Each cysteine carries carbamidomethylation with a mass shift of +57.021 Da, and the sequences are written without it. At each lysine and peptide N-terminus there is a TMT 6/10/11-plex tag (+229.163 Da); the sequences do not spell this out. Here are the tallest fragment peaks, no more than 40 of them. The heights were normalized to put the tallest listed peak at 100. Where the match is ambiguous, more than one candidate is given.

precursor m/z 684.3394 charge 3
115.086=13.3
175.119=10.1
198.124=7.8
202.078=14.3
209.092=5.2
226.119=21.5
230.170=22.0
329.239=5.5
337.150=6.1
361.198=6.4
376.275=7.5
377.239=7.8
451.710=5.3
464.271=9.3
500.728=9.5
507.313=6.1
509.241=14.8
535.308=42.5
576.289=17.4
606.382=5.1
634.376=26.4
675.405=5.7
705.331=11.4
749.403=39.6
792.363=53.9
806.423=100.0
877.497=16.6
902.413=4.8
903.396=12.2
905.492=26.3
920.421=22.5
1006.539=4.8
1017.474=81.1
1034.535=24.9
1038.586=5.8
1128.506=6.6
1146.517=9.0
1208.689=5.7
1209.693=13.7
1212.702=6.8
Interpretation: FSAVDGVEPQSETNWR (99%)
Modified residues: only the fixed ones | Molecular formula: C87[13C]4H136N23[15N]O30 | Matched intensity: 87% | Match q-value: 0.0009 | Measured neutral mass: 2049.996 Da | Specificity: one end was not made by the enzyme | Order taken from the database: T13-N14
Assignments:
175.12: y1
198.12: int. PQ-CO
226.12: int. PQ
230.17: tag ion
361.20: y2
377.24: b1
451.71: y7-H2O²⁺
464.27: b2
500.73: y8-NH3²⁺
507.31: a3
509.24: y8²⁺
535.31: b3
576.29: y4
606.38: a4
634.38: b4
705.33: y5
749.40: b5
792.36: y6
806.42: b6
877.50: a7
902.41: y7-H2O
903.40: y7-NH3
905.49: b7
920.42: y7
1006.54: a8
1017.47: y8
1034.54: b8
1128.51: y9-H2O
1146.52: y9

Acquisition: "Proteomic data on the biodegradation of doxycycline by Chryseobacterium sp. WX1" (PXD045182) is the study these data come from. Source organism: Chryseobacterium sp. P567. The sample: strain: WX1; material: cells; time: 24 h; medium: doxycycline degradation medium. Proteins were proteolysed with trypsin. Acquisition details: instrument Orbitrap Exploris 480, fragmentation HCD.